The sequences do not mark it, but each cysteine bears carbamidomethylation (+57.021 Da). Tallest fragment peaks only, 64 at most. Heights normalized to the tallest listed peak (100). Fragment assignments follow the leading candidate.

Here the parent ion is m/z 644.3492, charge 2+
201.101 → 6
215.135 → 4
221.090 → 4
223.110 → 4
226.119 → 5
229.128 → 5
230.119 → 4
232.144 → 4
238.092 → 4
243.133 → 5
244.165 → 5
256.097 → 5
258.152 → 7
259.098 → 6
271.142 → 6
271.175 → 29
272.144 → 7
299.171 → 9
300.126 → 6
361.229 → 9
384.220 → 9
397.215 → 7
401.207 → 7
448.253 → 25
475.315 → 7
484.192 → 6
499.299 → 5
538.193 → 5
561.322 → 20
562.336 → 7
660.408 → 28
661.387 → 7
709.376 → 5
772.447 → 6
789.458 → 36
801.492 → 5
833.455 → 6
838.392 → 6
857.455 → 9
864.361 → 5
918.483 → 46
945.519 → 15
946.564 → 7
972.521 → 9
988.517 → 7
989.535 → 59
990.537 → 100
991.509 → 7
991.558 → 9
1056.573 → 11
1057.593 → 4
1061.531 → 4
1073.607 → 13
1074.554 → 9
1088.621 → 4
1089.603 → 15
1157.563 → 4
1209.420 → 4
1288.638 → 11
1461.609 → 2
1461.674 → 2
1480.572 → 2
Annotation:
ion	m/z
y4	448.253
y6 +VI	660.408
y7 +E	789.458
y8 +E	918.483
y9 +A	989.535
b4	299.171
Proposed sequence: AGAVAEEVISSVR
Estimated confidence: 0.90
Competing matches: none found
Modified residues: none
Elemental formula: C54H94N16O20
Precursor error: +0.6 ppm
Explained intensity: 29%
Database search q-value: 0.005
Precursor neutral mass: 1286.684 Da

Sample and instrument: Species of origin: Oncorhynchus mykiss. Sample conditions: material: posterior intestinal mucosa; treatment: Yersinia ruckeri biotype 2 (A7959-11) bath exposure; time: 3 days post exposure; extract: FASP tryptic digest. The protease used was trypsin. Acquisition was done on TripleTOF 5600.